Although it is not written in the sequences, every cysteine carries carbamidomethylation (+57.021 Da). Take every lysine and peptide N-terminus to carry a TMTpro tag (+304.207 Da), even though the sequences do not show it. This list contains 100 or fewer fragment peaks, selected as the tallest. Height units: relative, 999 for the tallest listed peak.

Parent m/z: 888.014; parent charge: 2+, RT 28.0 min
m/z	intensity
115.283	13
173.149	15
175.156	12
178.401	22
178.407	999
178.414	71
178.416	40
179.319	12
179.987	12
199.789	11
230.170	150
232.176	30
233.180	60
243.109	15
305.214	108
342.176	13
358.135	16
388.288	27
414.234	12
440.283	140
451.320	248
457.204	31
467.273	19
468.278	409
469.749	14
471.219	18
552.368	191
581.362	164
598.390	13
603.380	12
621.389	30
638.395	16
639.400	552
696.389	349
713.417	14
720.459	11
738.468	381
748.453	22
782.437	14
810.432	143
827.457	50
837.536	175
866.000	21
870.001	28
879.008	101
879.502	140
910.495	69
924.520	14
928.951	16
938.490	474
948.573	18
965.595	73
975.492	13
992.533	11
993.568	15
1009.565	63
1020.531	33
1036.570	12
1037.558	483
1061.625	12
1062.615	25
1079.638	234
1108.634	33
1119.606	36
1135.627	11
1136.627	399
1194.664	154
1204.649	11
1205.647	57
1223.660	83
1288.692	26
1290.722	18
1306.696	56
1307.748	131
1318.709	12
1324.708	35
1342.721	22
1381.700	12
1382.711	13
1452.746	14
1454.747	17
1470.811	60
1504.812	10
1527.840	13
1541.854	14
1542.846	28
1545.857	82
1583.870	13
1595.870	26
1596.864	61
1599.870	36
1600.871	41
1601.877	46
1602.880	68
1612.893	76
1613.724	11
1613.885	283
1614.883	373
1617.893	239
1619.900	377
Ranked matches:
#1 YIDNQVVSTK, probability 99%
Molecular formula: C67[13C]14H133N15[15N]4O24
Calculated monoisotopic mass: 1774.0122 Da
Bonds covered: 9 of 9
Source protein: CUE domain-containing protein 2 (CUEDC2, Q9H467)
Taxon: Homo sapiens
Order not fixed by the main ion series: none
Peak identities: 243.109 int NQ, 305.214 intact tag, 342.176 int NQV, 358.135 int DNQ, 414.234 int QVVS, 440.283 a1+, 451.320 y1+, 457.204 int DNQV, 468.278 b1+, 471.219 int IDNQ, 552.368 y2+, 581.362 b2+, 621.389 y3-H2O+, 639.400 y3+, 696.389 b3+, 720.459 y4-H2O+, 738.468 y4+, 782.437 a4+, 810.432 b4+, 837.536 y5+, 879.008 precursor-H2O++, 879.502 precursor-NH3++, 910.495 a5+, 938.490 b5+, 948.573 y6-NH3+, 965.595 y6+, 1009.565 a6+, 1020.531 b6-NH3+, 1037.558 b6+, 1061.625 y7-H2O+, 1062.615 y7-NH3+, 1079.638 y7+, 1108.634 a7+, 1119.606 b7-NH3+, 1136.627 b7+, 1194.664 y8+, 1205.647 b8-H2O+, 1223.660 b8+, 1290.722 y9-NH3+, 1306.696 b9-H2O+, 1307.748 y9+, 1324.708 b9+

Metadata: The specimen is from Homo sapiens. The sample: strain: HCT116; material: cell lysate; extract: soluble fraction after 48-58 °C heat gradient; multiplexed treatments: water control, O-acetyl-ADP-ribose, ADP-ribose, nicotinamide, NAD, AMP (1 mM each). Digested with trypsin. Fragmentation was carried out by HCD, with Orbitrap Fusion Lumos as the instrument.